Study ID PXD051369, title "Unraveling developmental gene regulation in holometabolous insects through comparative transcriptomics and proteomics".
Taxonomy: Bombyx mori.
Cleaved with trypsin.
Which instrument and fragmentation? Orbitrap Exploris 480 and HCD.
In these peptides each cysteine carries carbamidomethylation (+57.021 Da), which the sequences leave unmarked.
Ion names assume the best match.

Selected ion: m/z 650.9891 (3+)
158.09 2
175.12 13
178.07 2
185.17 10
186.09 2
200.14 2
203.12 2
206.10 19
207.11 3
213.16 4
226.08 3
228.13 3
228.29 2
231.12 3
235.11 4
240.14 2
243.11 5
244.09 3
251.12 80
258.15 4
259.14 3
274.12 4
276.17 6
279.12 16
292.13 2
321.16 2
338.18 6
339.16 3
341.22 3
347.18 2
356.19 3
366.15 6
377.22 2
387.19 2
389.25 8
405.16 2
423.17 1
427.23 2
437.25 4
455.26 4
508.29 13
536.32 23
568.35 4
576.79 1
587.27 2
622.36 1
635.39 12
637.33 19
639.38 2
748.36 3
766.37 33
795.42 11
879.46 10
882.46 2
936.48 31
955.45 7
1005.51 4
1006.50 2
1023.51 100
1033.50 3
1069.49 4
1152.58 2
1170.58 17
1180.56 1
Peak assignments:
y1-NH3 158.09
y1 175.12
a2 185.17
b2 213.16
y2-NH3 259.14
y2 276.17
b3 341.22
int. IQN 356.19
y3 389.25
int. QNLA 427.23
b4-H2O 437.25
b4 455.26
y4 536.32
b5 568.35
b6-NH3 622.36
y5 635.39
b6 639.38
y6 795.42
b8 882.46
y7 955.45
y8 1069.49
Proposed peptides: {"VIQNLANENCCVFLTR": "99%"}
Calculated monoisotopic mass: 1949.9452 Da | Error: +0.2 ppm | Explained intensity: 23%